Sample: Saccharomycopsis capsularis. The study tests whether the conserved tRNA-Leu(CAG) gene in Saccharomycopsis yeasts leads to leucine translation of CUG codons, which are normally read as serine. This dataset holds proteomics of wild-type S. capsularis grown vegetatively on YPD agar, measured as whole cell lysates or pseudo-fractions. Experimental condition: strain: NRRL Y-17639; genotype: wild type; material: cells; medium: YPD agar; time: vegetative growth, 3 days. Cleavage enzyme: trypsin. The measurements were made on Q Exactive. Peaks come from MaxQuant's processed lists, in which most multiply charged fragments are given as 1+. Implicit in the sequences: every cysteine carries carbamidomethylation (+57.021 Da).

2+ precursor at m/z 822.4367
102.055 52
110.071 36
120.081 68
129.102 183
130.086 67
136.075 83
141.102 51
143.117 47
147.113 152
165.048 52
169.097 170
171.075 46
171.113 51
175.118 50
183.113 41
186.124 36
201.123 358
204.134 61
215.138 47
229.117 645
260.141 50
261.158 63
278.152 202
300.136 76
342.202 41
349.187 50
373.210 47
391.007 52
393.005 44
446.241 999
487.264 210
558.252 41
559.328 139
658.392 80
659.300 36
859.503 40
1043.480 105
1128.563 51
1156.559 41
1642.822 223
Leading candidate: VELSGGNESIVIPAMK
P(correct): 99%
Modified residues: none
Elemental formula: C71H122N18O24S
Error: -0.7 ppm
Explained intensity: 68%
Bonds covered: 8 of 15
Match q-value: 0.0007
Source protein: 2-dehydropantoate 2-reductase (DASC09_045620, A0AAV5QS58)
Residues: 223-238
Annotated peaks: y4 = 446.241, b2 = 229.117, a2 = 201.123, y2 = 278.152, y1-H2O = 129.102, PA internal = 169.097, y1 = 147.113, y5 = 559.328, y6 = 658.392, PAM internal = 300.136, y1-NH3 = 130.086, immonium E = 102.055, PA-CO internal = 141.102, y2-H2O = 260.141, y3 = 349.187, b3 = 342.202